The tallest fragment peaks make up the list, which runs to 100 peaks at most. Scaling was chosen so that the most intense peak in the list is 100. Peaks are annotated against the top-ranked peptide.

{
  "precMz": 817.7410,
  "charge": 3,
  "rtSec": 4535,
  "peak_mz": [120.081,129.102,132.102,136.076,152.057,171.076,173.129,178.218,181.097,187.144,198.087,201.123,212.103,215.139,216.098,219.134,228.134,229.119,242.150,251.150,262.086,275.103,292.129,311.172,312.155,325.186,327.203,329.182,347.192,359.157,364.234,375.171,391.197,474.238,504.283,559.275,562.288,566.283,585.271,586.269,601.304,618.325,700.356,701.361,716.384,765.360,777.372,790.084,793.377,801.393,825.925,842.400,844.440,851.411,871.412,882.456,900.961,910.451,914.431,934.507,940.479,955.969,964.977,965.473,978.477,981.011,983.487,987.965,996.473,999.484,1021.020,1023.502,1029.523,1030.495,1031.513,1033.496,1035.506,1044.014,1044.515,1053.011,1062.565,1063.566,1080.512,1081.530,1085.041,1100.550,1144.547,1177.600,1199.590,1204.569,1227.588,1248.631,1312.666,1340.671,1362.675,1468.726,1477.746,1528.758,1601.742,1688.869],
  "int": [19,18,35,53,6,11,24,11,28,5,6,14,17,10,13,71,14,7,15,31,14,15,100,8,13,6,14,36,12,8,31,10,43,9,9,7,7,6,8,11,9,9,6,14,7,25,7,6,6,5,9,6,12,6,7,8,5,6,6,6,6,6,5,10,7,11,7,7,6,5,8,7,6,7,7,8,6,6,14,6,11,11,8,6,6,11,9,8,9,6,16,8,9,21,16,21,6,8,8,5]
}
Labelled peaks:
132.102  y1
219.134  y2
347.192  y3
934.507  y8
1062.565  y9
1177.600  y10
1248.631  y11
1362.675  y12
292.129  b2
391.197  b3
504.283  b4
618.325  b5
765.360  b6
996.473  b17(2+)
1053.011  b18(2+)
201.123  y2-18
329.182  y3-18
965.473  y17-18(2+)
275.103  b2-17
601.304  b5-17
701.361  b6-64
914.431  b16-17(2+)
987.965  b17-17(2+)
1044.014  b18-18(2+)
198.087  int QS-18
212.103  int PN
216.098  int QS
228.134  int QV
242.150  int IQ
262.086  int NM(ox)
325.186  int PNL
327.203  int VLN
375.171  int LNM(ox)
474.238  int VLNM(ox)
120.081  imm(F)
136.076  imm(Y)
1044.515  b18-18(2+)+i
1063.566  y9+i
Call: YQVLNM(ox)PNLNADQRNGFIQSL (0.99)
Modifications: oxidation on M6
Formula: C106H167N31O34S
Monoisotopic mass: 2450.2012 Da
Precursor mass error: -0.0 ppm
Bonds covered: 14 of 20
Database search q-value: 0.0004
From protein: Immunoglobulin G-binding protein A (spa, P38507)
Neutral mass: 2450.201 Da
Stretches of unproven order: Y1-Q2, P7-L9, R14-F17

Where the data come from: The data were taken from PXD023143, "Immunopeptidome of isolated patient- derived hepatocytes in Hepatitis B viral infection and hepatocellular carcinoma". Sample: Homo sapiens. Recorded for this sample: extract: HLA-I bound peptides (immunoprecipitation). The peptides were analyzed without enzymatic digestion. Spectra were acquired by HCD fragmentation; the instrument was Orbitrap Fusion Lumos.